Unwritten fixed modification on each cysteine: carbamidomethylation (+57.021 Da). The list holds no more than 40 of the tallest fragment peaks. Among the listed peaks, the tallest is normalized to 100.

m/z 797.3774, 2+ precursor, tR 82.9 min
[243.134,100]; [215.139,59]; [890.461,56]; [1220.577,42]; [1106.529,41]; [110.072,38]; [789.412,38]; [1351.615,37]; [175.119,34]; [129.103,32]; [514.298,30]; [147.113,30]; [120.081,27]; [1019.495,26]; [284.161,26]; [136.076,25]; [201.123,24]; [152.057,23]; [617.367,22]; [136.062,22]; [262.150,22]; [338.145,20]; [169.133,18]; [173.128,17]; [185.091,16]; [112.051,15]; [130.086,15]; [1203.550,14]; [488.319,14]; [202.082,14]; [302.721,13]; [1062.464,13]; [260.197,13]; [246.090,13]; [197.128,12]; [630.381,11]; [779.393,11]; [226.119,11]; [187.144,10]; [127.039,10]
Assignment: IEMNSETGDEIISR
Estimated confidence: confident
Also possible: none found
Modified residues: none
Matched intensity: 56%
Cleavages seen: 10 of 13
From protein: DUF5683 domain-containing protein (CELE_R144.11, Q95QB7)
Protein positions: 128-141
Stretches of unproven order: I1-E2, G8-D9
Fragment ions: 175.119: y1 +R; 262.150: y2 +S; 488.319: y4 +II; 617.367: y5 +E; 789.412: y7 +GD; 890.461: y8 +T; 1019.495: y9 +E; 1106.529: y10 +S; 1220.577: y11 +N; 1351.615: y12 +M; 243.134: b2 +IE; 1203.550: y11-NH3; 215.139: a2; 173.128: IS-CO internal; 201.123: IS internal; 202.082: NS internal; 246.090: MN internal

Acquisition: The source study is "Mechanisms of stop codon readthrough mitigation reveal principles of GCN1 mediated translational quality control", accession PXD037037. The study covers Caenorhabditis elegans and Homo sapiens. The proteins had been digested by trypsin. Acquired on Q Exactive HF with HCD.